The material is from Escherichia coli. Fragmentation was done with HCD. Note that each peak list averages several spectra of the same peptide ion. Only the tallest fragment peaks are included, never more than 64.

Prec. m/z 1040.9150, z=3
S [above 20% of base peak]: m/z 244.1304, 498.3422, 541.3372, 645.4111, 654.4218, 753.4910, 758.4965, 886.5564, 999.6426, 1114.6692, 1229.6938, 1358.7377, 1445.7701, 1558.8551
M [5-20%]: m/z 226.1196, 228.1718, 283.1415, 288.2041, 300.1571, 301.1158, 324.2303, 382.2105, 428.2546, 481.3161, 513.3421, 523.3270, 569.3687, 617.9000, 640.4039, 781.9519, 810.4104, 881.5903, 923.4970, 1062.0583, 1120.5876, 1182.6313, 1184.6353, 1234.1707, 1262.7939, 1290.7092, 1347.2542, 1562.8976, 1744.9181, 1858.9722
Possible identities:
* ALDKLIVKPNAVNGELSEDDIQLFPLLR | very strong, 99%
Formula: C141H234N36O43
Explained intensity: 92%
Backbone bonds with an ion: 19 of 27
Source protein: Glutaredoxin 2 (grxB, P0AC59)
Location: 153-180
Residues the ladder does not order: A1-D3, P9-V12, G14-E15, P25-L26, L27-R28
Matched peaks: 498.3422 [y4], 1445.7701 [y12], 645.4111 [y5], 886.5564 [y7], 753.4910 [b7], 541.3372 [b5], 654.4218 [b6], 758.4965 [y6], 1229.6938 [y10], 1358.7377 [y11], 1558.8551 [y13], 999.6426 [y8], 244.1304 [DK internal], 1114.6692 [y9], 1858.9722 [y16], 523.3270 [b5-18], 1744.9181 [y15], 428.2546 [b4], 1184.6353 [y21(2+)], 283.1415 [PNA internal], 1262.7939 [b12], 781.9519 [b15(2+)], 1290.7092 [y23(2+)], 300.1571 [b3], 1120.5876 [y20(2+)], 881.5903 [b8], 382.2105 [PNAV internal], 324.2303 [PLL internal], 1347.2542 [y24(2+)], 288.2041 [y2], 1234.1707 [y22(2+)], 301.1158 [NGE internal], 1562.8976 [b15], 228.1718 [VK internal], 513.3421 [a5], 481.3161 [y4-17]